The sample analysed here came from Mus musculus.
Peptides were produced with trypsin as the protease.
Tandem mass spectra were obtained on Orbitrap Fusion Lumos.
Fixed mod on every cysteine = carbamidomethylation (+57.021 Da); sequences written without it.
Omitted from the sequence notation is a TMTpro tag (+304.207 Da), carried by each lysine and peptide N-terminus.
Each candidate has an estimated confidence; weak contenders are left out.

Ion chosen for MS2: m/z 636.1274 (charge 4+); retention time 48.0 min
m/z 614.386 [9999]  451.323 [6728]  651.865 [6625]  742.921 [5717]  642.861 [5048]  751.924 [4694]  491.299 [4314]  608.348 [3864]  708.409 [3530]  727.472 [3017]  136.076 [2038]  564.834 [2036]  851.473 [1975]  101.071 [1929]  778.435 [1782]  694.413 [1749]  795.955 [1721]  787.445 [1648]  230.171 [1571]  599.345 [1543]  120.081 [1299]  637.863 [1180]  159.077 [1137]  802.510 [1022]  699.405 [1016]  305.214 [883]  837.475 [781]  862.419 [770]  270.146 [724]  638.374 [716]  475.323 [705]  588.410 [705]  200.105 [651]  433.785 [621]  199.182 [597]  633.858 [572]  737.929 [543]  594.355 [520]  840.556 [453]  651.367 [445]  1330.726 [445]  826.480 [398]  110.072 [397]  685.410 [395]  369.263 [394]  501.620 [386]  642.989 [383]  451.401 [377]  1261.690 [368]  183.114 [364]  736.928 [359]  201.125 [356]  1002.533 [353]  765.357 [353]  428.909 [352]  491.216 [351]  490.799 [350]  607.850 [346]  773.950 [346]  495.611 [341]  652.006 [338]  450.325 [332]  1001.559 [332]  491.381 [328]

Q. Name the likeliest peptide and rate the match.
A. KEDFSSLSAQLLYK
P(correct): 99%

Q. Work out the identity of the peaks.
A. 451.32 y1, 614.39 y2, 727.47 y3, 840.56 y4, 369.26 b1^2, 433.79 b2^2, 491.30 b3^2, 564.83 b4^2, 608.35 b5^2, 651.87 b6^2, 708.41 b7^2, 751.92 b8^2, 787.45 b9^2, 851.47 b10^2, 599.35 b5-18^2, 642.86 b6-18^2, 699.41 b7-18^2, 742.92 b8-18^2, 778.44 b9-18^2, 159.08 int. SA, 183.11 int. SL-18, 200.11 int. AQ, 201.13 int. SL, 101.07 imm(Q), 120.08 imm(F), 136.08 imm(Y), 305.21 intact tag